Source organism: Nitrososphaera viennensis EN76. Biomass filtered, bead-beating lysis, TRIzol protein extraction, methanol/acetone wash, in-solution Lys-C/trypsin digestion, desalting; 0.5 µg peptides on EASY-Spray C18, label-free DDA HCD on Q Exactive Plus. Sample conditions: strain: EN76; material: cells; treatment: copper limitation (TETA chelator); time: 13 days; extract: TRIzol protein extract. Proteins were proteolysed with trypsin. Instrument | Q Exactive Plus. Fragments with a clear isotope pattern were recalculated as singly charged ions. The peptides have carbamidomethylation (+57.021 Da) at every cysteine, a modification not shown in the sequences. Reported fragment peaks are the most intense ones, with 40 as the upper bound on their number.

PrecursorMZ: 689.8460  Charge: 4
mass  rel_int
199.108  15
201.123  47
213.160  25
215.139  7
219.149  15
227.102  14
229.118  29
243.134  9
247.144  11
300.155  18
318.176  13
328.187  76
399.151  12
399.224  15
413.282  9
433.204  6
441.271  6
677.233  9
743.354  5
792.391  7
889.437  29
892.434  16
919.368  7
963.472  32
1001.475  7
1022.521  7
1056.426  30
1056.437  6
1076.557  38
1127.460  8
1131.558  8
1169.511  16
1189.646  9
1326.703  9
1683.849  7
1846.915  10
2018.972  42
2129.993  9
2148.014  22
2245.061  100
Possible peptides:
1. LVDIAPEGDYDIEHIIATTEKDGNK: 99%
Elemental formula: C120H190N30O44
Monoisotopic mass: 2755.3552 Da
Precursor mass error: -0.1 ppm
Taxon: Nitrososphaera viennensis
Identified fragments: 199.108 -> PE-28 internal, 201.123 -> DI-28 internal, 213.160 -> b2, 215.139 -> IE-28 internal, 227.102 -> PE internal, 229.118 -> DI internal, 243.134 -> IE internal, 300.155 -> DIA internal, 318.176 -> y3, 328.187 -> b3, 399.151 -> PEGD internal, 399.224 -> VDIA internal, 433.204 -> y4, 441.271 -> b4, 892.434 -> y8, 963.472 -> y9, 1001.475 -> y18-17^2, 1076.557 -> y10, 1189.646 -> y11, 1326.703 -> y12, 1683.849 -> y15, 1846.915 -> y16, 2018.972 -> y18, 2129.993 -> y19-18, 2148.014 -> y19, 2245.061 -> y20